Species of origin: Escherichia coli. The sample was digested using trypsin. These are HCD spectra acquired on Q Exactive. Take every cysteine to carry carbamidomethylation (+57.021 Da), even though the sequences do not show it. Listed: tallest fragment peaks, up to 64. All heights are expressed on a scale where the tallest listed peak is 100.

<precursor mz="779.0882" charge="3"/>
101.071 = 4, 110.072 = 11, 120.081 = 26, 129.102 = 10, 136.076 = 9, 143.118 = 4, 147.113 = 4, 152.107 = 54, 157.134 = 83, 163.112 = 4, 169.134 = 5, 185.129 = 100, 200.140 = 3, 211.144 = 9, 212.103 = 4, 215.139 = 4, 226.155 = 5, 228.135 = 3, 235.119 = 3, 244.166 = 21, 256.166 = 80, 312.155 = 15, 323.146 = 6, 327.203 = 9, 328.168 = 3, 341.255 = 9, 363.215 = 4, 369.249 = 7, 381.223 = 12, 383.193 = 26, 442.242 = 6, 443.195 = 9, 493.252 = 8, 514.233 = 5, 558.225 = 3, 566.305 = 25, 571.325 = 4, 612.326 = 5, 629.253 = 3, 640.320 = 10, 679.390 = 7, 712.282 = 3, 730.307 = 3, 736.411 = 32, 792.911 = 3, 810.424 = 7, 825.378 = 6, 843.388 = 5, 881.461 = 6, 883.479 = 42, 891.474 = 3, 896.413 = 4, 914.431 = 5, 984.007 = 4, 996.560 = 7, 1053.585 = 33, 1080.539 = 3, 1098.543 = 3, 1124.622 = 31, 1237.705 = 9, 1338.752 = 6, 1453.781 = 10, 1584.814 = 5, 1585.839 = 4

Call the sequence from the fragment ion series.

Taking the precursor at m/z 779.0882 with its charge of 3+, we get a neutral mass of 2334.243 Da.

y fragments, read from the C-terminus, starting with one water and one proton (19.018):
y1 147.113: +128.095 = K
y2 244.166: +97.053 = P
y3 381.223: +137.057 = H
y5 566.305: +185.082 = a gap that could be A + N, or G + Q
y6 679.390: +113.085 = L/I
y7 736.411: +57.021 = G
y8 883.479: +147.068 = F
y9 996.560: +113.081 = L/I
y10 1053.585: +57.025 = G
y11 1124.622: +71.037 = A
y12 1237.705: +113.083 = L/I
y13 1338.752: +101.047 = T
y14 1453.781: +115.029 = D
y15 1584.814: +131.033 = M
From the last y ion up to MH+: 750.44 = residues left unassigned

Beginning at a proton (1.007), read the b ions from the N-terminus:
b2 185.129: +184.122 = a gap that could be A + L/I
b3 256.166: +71.037 = A
b4 369.249: +113.083 = L/I
b? 1098.543: +729.294 = residues left unassigned

Joining the ladders at b 369.249 and y 1584.814: 382.19 = residues left unassigned

What the steps support is <184.122>AL<382.19>MDTLAGLFGL<185.082>HPK; they leave the rest open. L is written for L/I.

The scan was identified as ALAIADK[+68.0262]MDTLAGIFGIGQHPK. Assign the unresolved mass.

184.122 Da is AL, whose residues add up to 184.121.
382.19 Da is ADK[+68.0262], whose residues add up to 382.185.
185.082 Da is GQ, whose residues add up to 185.080.
The whole peptide comes to 2334.241 Da, against 2334.243 measured.

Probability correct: 90%
Peak labels: b2 at 185.129, a2 at 157.134, b3 at 256.166, y8 at 883.479, y10 at 1053.585, y7 at 736.411, y11 at 1124.622, int. ADK[+68.0262] at 383.193, imm(F) at 120.081, y5 at 566.305, y2 at 244.166, int. DK[+68.0262] at 312.155, y3 at 381.223, imm(H) at 110.072, y1-18 at 129.102, y14 at 1453.781, a4 at 341.255, int. DK[+68.0262]M at 443.195, y12 at 1237.705, b4 at 369.249, y6 at 679.390, y9 at 996.560, y13 at 1338.752, y8^2+ at 442.242, int. GQH at 323.146, y15 at 1584.814, y2-18 at 226.155, int. ADK[+68.0262]M at 514.233, y18^2+ at 984.007, imm(Q) at 101.071, int. TL at 215.139, y3-18 at 363.215, y1 at 147.113, b10-18 at 1080.539, int. K[+68.0262]M at 328.168, int. GIG at 228.135, int. DK[+68.0262]MD at 558.225, int. HP at 235.119, b10 at 1098.543, y15^2+ at 792.911